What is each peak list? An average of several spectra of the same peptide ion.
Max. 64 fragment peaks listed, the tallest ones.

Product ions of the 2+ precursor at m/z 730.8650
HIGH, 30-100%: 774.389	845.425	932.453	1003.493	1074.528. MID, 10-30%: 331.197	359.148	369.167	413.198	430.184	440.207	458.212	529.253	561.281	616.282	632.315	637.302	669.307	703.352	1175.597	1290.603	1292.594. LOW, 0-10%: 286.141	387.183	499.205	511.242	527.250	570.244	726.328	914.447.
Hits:
#1 AVDTAASAAAAETSPK, probability 0.99
Mods: none; Calculated monoisotopic mass: 1459.7155 Da; Residues whose order the peaks leave open: A1-V2, E12-T13, S14-K16
Interpreted peaks: {"1003.493": "y11", "932.453": "y10", "845.425": "y9", "774.389": "y8", "1074.528": "y12", "561.281": "y5", "703.352": "y7", "529.253": "b6", "458.212": "b5", "369.167": "b4-H2O", "1290.603": "y14", "632.315": "y6", "440.207": "b5-H2O", "359.148": "internal-DTAA", "331.197": "y3", "669.307": "b8-H2O", "616.282": "b7", "387.183": "b4", "286.141": "b3", "914.447": "y10-H2O", "511.242": "b6-H2O"}

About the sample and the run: Species of origin: Zea mays. Peptides were fragmented with CID.